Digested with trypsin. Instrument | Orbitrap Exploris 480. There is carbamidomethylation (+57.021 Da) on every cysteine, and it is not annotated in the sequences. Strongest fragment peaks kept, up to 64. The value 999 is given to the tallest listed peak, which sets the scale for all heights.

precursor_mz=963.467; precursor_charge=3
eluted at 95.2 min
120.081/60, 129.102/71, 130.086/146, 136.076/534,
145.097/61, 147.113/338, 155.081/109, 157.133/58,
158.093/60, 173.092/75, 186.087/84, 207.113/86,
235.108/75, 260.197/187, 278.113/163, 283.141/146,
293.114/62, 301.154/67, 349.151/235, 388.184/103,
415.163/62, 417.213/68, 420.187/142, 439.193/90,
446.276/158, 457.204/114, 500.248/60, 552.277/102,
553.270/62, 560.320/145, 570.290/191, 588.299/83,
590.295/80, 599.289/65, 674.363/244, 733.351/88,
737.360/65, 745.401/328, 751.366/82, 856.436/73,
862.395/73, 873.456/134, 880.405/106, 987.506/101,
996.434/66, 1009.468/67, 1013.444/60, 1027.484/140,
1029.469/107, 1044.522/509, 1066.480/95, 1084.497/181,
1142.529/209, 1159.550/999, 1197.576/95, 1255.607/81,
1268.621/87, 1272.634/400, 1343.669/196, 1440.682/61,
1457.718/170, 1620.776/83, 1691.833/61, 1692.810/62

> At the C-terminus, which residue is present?
Lysine, written K.

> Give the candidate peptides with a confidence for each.
ATQSSLYEFGIAYNAIDGNQANNWIK
Chance of being right: 99%

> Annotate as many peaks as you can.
{"120.081": "F immonium", "129.102": "y(1)-H2O", "130.086": "y(1)-NH3", "136.076": "Y immonium", "145.097": "a(2)", "147.113": "y(1)", "155.081": "b(2)-H2O", "158.093": "internal-NA-CO", "173.092": "b(2)", "186.087": "internal-NA", "207.113": "internal-AY-CO", "235.108": "internal-AY", "260.197": "y(2)", "278.113": "internal-YN", "283.141": "b(3)-H2O", "293.114": "internal-YE", "301.154": "b(3)", "349.151": "internal-AYN", "388.184": "b(4)", "420.187": "internal-AYNA", "446.276": "y(3)", "457.204": "b(5)-H2O", "553.270": "internal-LYEF", "560.320": "y(4)", "570.290": "b(6)-H2O", "588.299": "b(6)", "674.363": "y(5)", "733.351": "b(7)-H2O", "745.401": "y(6)", "751.366": "b(7)", "856.436": "y(7)-NH3", "862.395": "b(8)-H2O", "873.456": "y(7)", "880.405": "b(8)", "987.506": "y(8)", "1009.468": "b(9)-H2O", "1044.522": "y(9)", "1066.480": "b(10)-H2O", "1084.497": "b(10)", "1142.529": "y(10)-NH3", "1159.550": "y(10)", "1197.576": "b(11)", "1255.607": "y(11)-NH3", "1268.621": "b(12)", "1272.634": "y(11)", "1343.669": "y(12)", "1440.682": "y(13)-NH3", "1457.718": "y(13)", "1620.776": "y(14)"}